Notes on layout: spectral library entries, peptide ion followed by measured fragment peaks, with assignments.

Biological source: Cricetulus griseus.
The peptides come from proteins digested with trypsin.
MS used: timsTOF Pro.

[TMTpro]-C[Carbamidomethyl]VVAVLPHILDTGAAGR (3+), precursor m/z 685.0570
m/z 110.072, height 69, ion imm(H)
m/z 138.067, height 10
m/z 156.077, height 55
m/z 159.080, height 16
m/z 162.103, height 17
m/z 166.062, height 27
m/z 171.117, height 6
m/z 173.088, height 7
m/z 175.120, height 12, ion y1
m/z 178.135, height 17
m/z 207.124, height 14
m/z 223.155, height 8
m/z 229.121, height 9
m/z 233.157, height 2
m/z 235.120, height 28
m/z 239.149, height 19
m/z 253.132, height 5
m/z 253.244, height 60
m/z 255.250, height 82
m/z 257.256, height 81
m/z 261.270, height 100
m/z 263.276, height 94
m/z 266.174, height 2
m/z 267.290, height 81
m/z 274.109, height 2
m/z 285.228, height 7
m/z 315.178, height 21
m/z 323.227, height 3
m/z 343.216, height 9
m/z 348.204, height 4, ion int LPH
m/z 375.224, height 2
m/z 395.171, height 4
m/z 397.135, height 4
m/z 415.168, height 5
m/z 418.253, height 2
m/z 423.210, height 3
m/z 429.221, height 4
m/z 431.234, height 2, ion y5
m/z 452.277, height 4
m/z 459.207, height 3
m/z 459.340, height 3
m/z 463.230, height 2
m/z 463.364, height 2
m/z 465.244, height 12, ion b1
m/z 514.265, height 2
m/z 532.283, height 22, ion y6
m/z 536.320, height 4, ion a2
m/z 554.798, height 2
m/z 564.311, height 26, ion b2
m/z 565.324, height 2
m/z 576.316, height 4, ion int PHILD
m/z 604.371, height 2
m/z 631.287, height 2
m/z 634.383, height 2
m/z 635.389, height 4, ion a3
m/z 647.309, height 14, ion y7
m/z 650.395, height 4
m/z 662.374, height 2
m/z 663.378, height 37, ion b3
m/z 663.896, height 5
m/z 665.386, height 3
m/z 678.350, height 3
m/z 693.424, height 3
m/z 706.423, height 3, ion a4
m/z 708.372, height 2
m/z 716.376, height 2
m/z 723.425, height 5
m/z 733.419, height 2
m/z 734.416, height 80, ion b4
m/z 742.379, height 3, ion y8-H2O
m/z 760.393, height 45, ion y8
m/z 805.492, height 8, ion a5
m/z 822.480, height 9
m/z 827.392, height 2
m/z 832.482, height 2
m/z 833.486, height 45, ion b5
m/z 835.494, height 4
m/z 855.470, height 2, ion y9-H2O
m/z 873.478, height 45, ion y9
m/z 891.495, height 2
m/z 912.566, height 2
m/z 946.571, height 28, ion b6
m/z 949.521, height 3
m/z 951.513, height 2
m/z 1010.538, height 32, ion y10
m/z 1064.541, height 2
m/z 1090.562, height 7, ion y11-NH3
m/z 1107.589, height 51, ion y11
m/z 1180.678, height 5, ion b8
m/z 1213.698, height 4
m/z 1220.680, height 3, ion y12
m/z 1327.758, height 2
m/z 1369.804, height 4
m/z 1370.729, height 4
m/z 1473.848, height 6
m/z 1530.876, height 23
m/z 1615.953, height 9
m/z 1774.995, height 2
m/z 1803.993, height 2, ion b15-H2O
m/z 2054.216, height 3
Assignment confidence: 99%

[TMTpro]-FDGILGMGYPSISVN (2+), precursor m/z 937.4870
m/z 104.054, height 5, ion imm(M)
m/z 113.069, height 10
m/z 120.082, height 7, ion imm(F)
m/z 136.077, height 87, ion imm(Y)
m/z 158.100, height 18
m/z 167.083, height 55
m/z 169.126, height 16
m/z 171.115, height 5
m/z 173.129, height 24
m/z 183.116, height 8
m/z 185.094, height 57
m/z 187.109, height 21
m/z 193.098, height 19
m/z 202.120, height 6
m/z 225.098, height 5
m/z 230.171, height 8
m/z 233.148, height 6
m/z 237.104, height 9
m/z 251.250, height 67
m/z 255.249, height 67
m/z 257.255, height 86
m/z 259.264, height 94
m/z 263.276, height 100
m/z 265.284, height 97
m/z 277.149, height 8
m/z 309.182, height 7
m/z 313.188, height 48
m/z 317.217, height 62
m/z 319.161, height 5, ion y3
m/z 321.142, height 6
m/z 367.197, height 16
m/z 377.146, height 9
m/z 395.210, height 4
m/z 401.245, height 9
m/z 425.754, height 12
m/z 452.285, height 8, ion b1
m/z 463.258, height 6
m/z 466.264, height 9
m/z 519.785, height 12
m/z 562.283, height 5
m/z 567.309, height 9, ion b2
m/z 599.306, height 5, ion y6-NH3
m/z 615.821, height 4
m/z 616.329, height 49, ion y6
m/z 624.330, height 6, ion b3
m/z 630.324, height 6
m/z 666.343, height 12
m/z 692.988, height 6
m/z 701.421, height 5
m/z 704.369, height 9
m/z 709.418, height 14, ion a4
m/z 713.762, height 9
m/z 720.489, height 4
m/z 737.413, height 63, ion b4
m/z 746.436, height 4
m/z 751.123, height 19
m/z 751.461, height 4
m/z 769.408, height 5
m/z 773.324, height 4
m/z 774.822, height 9
m/z 775.135, height 14
m/z 775.470, height 8
m/z 779.395, height 6, ion y7
m/z 789.514, height 6
m/z 817.155, height 5
m/z 817.489, height 15
m/z 817.827, height 12
m/z 850.499, height 50, ion b5
m/z 874.860, height 5
m/z 896.172, height 4
m/z 896.485, height 7
m/z 905.493, height 5
m/z 907.521, height 82, ion b6
m/z 923.874, height 5
m/z 930.200, height 4
m/z 930.524, height 7
m/z 934.560, height 4
m/z 1025.574, height 17
m/z 1026.257, height 6
m/z 1032.975, height 4
m/z 1038.557, height 25, ion b7
m/z 1059.276, height 4
m/z 1095.580, height 87, ion b8
m/z 1126.174, height 6
m/z 1130.593, height 4
m/z 1161.733, height 7
m/z 1195.622, height 5
m/z 1230.645, height 19, ion a9
m/z 1258.638, height 59, ion b9
m/z 1316.266, height 4
m/z 1562.858, height 6
m/z 1682.038, height 6
m/z 1684.993, height 6
m/z 1873.101, height 10
m/z 1876.060, height 28
m/z 2003.143, height 6
m/z 2009.975, height 4
m/z 2137.280, height 8
m/z 2185.249, height 4
m/z 2653.401, height 6
Assignment confidence: 99%

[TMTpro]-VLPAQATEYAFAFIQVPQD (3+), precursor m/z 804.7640
m/z 101.073, height 20
m/z 110.073, height 10
m/z 115.088, height 27
m/z 120.082, height 97, ion imm(F)
m/z 136.077, height 54, ion imm(Y)
m/z 141.105, height 17
m/z 155.083, height 30
m/z 169.099, height 29, ion int PA
m/z 183.078, height 25
m/z 186.125, height 22
m/z 191.120, height 46
m/z 198.126, height 27
m/z 200.141, height 21
m/z 203.104, height 11, ion int TE-CO
m/z 213.086, height 9, ion int TE-H2O
m/z 219.115, height 41
m/z 226.119, height 32, ion int PQ
m/z 227.068, height 10
m/z 231.098, height 17, ion int TE
m/z 233.168, height 9
m/z 235.107, height 6, ion int YA
m/z 243.154, height 5
m/z 244.094, height 45, ion y2-H2O
m/z 245.079, height 18, ion y2-NH3
m/z 253.244, height 53
m/z 255.252, height 59
m/z 257.126, height 7
m/z 259.103, height 9
m/z 259.264, height 65
m/z 261.272, height 68
m/z 262.105, height 10, ion y2
m/z 263.280, height 78
m/z 265.284, height 61
m/z 283.148, height 6
m/z 297.159, height 12
m/z 305.218, height 4
m/z 307.713, height 4
m/z 308.216, height 5
m/z 317.171, height 10
m/z 342.135, height 7
m/z 343.236, height 5
m/z 345.180, height 14
m/z 359.156, height 47, ion y3
m/z 365.220, height 8
m/z 376.276, height 4
m/z 397.139, height 9
m/z 399.200, height 8
m/z 404.283, height 18, ion b1
m/z 417.188, height 11
m/z 434.203, height 6
m/z 437.212, height 5
m/z 459.334, height 11
m/z 460.236, height 4
m/z 471.272, height 4
m/z 483.292, height 5
m/z 485.298, height 6
m/z 517.365, height 70, ion b2
m/z 531.225, height 4
m/z 557.824, height 9
m/z 558.327, height 14
m/z 565.288, height 5
m/z 608.315, height 6
m/z 638.858, height 4
m/z 647.400, height 5
m/z 652.405, height 6
m/z 657.462, height 9, ion a4
m/z 665.864, height 5
m/z 666.370, height 10
m/z 678.360, height 11
m/z 685.455, height 61, ion b4
m/z 747.445, height 6
m/z 777.419, height 6
m/z 785.528, height 4
m/z 806.471, height 7
m/z 812.387, height 4
m/z 813.513, height 60, ion b5
m/z 814.390, height 4
m/z 884.551, height 45, ion b6
m/z 921.592, height 5
m/z 967.585, height 49, ion b7-H2O
m/z 977.520, height 6
m/z 985.600, height 37, ion b7
m/z 1096.654, height 100
m/z 1114.639, height 18, ion b8
m/z 1179.452, height 5
m/z 1193.716, height 5
m/z 1213.597, height 5
m/z 1259.674, height 10
m/z 1277.708, height 37, ion b9
m/z 1278.688, height 15
m/z 1348.742, height 38, ion b10
m/z 1467.932, height 4
m/z 1477.759, height 5
m/z 1676.966, height 4
m/z 1719.038, height 5
m/z 1746.926, height 5
m/z 2165.351, height 4
m/z 2258.233, height 6
m/z 2398.457, height 5
m/z 2414.366, height 14
Assignment confidence: 99%

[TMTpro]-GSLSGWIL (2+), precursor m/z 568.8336
m/z 116.055, height 1
m/z 118.063, height 2
m/z 120.081, height 8
m/z 141.090, height 1
m/z 142.067, height 10
m/z 145.080, height 2
m/z 159.093, height 100, ion imm(W)
m/z 171.081, height 2
m/z 174.128, height 1
m/z 187.087, height 7
m/z 229.108, height 3
m/z 233.182, height 5
m/z 253.244, height 41
m/z 257.256, height 45
m/z 259.264, height 35
m/z 261.270, height 34
m/z 265.284, height 45
m/z 267.290, height 47
m/z 287.150, height 2
m/z 305.219, height 2
m/z 313.262, height 1
m/z 337.143, height 7
m/z 339.121, height 4
m/z 345.247, height 2
m/z 361.139, height 1
m/z 362.236, height 2, ion b1
m/z 395.209, height 1
m/z 403.263, height 1
m/z 418.300, height 3
m/z 421.272, height 2, ion a2
m/z 449.269, height 17, ion b2
m/z 532.337, height 3
m/z 534.356, height 6, ion a3
m/z 562.351, height 11, ion b3
m/z 590.382, height 2
m/z 592.379, height 3
m/z 601.374, height 2
m/z 619.373, height 8
m/z 631.372, height 3, ion b4-H2O
m/z 649.382, height 21, ion b4
m/z 676.394, height 1
m/z 678.406, height 7, ion a5
m/z 688.395, height 12, ion y6
m/z 705.446, height 4
m/z 706.404, height 51, ion b5
m/z 715.464, height 1
m/z 732.453, height 3
m/z 733.461, height 8
m/z 763.427, height 6
m/z 775.427, height 2, ion y7
m/z 846.499, height 2
m/z 848.498, height 3
m/z 864.487, height 20, ion a6
m/z 876.517, height 2
m/z 892.486, height 3, ion b6
m/z 1147.721, height 1
Assignment confidence: 98%